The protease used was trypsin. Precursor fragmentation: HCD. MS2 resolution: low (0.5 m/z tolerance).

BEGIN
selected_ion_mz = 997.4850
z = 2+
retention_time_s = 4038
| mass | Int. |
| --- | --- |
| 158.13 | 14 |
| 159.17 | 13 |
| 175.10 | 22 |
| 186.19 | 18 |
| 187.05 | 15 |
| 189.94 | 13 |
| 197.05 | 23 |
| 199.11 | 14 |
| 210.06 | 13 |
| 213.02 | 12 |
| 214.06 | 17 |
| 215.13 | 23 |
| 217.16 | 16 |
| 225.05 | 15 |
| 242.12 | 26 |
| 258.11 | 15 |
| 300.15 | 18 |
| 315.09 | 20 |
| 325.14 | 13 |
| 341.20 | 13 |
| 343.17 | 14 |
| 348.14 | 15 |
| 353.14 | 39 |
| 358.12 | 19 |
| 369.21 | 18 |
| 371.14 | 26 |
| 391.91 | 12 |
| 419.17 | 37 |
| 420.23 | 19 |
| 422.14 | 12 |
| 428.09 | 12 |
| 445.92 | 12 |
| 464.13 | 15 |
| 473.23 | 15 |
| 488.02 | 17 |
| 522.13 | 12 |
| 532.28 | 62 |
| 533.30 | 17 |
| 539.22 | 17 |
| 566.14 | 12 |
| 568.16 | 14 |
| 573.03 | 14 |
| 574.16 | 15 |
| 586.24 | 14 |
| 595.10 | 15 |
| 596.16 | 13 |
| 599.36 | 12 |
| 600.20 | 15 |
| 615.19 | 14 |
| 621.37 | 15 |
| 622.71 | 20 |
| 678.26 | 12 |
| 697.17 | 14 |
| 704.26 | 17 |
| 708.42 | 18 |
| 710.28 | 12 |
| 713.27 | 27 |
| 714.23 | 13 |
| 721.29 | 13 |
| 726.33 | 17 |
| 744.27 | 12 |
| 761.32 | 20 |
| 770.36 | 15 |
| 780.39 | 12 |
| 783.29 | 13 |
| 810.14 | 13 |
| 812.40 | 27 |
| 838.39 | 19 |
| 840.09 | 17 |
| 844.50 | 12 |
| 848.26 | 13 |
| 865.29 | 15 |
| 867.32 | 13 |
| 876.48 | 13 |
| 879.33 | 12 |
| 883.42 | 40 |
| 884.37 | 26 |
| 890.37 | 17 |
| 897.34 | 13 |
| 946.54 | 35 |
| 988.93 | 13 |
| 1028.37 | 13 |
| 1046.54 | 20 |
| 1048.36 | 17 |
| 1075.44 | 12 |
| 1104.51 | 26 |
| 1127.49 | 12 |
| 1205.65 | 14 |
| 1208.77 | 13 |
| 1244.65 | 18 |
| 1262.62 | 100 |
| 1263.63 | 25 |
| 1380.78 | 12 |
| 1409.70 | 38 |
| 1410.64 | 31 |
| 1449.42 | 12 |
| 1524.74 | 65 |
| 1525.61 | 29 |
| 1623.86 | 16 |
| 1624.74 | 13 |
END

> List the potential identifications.
#1 ELQVDFGTGTGQGGDIPFR, almost certain

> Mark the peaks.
{"y13": 1262.62, "y15": 1524.74, "y4": 532.28, "b3-H2O": 353.14, "y14": 1409.70, "y3": 419.17, "y9": 946.54, "y14 isotope": 1410.64, "y15 isotope": 1525.61, "y16^2+": 812.40, "y11": 1104.51, "b3": 371.14, "y13 isotope": 1263.63, "a2": 215.13, "y1": 175.10, "y7": 761.32, "y6": 704.26, "b8": 890.37, "y4 isotope": 533.30, "y16": 1623.86, "b2-H2O": 225.05, "a3": 343.17, "y12": 1205.65, "b5-NH3": 568.16, "y16 isotope": 1624.74, "y17^2+": 876.48}

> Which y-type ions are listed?
y1, y3, y4, y6, y7, y9, y11, y12, y13, y14, y15, y16 and y17.

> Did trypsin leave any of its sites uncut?
Zero.

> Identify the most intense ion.
Identity of m/z 1262.62: y13 - the last 13 residues (GTGTGQGGDIPFR), charge 1+.